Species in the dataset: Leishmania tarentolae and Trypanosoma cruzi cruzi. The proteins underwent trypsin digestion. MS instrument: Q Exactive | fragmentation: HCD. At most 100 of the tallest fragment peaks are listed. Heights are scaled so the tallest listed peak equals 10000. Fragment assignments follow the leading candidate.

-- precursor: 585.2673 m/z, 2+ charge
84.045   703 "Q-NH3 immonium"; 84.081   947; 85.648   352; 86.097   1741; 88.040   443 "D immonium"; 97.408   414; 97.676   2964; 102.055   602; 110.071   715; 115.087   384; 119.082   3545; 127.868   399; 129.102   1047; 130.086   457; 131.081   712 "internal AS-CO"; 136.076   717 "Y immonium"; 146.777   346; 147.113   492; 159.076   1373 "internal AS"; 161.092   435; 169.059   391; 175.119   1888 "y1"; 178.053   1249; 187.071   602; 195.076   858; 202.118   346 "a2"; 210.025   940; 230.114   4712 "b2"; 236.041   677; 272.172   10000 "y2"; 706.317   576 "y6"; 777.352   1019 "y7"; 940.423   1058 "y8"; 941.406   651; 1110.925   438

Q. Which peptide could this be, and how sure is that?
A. {"TQYASTMDPR": 0.99}

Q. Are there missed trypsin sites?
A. Zero.

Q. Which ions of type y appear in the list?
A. y1, y2, y6, y7 and y8.

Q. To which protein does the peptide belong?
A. Cytochrome c oxidase subunit V, putative (LtaPh_2617200, A0A640KIZ0, Leishmania tarentolae), residues 47 to 56.

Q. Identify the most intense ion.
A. The identity of the m/z 272.172 peak is y2: the last 2 residues (PR), charge 1+.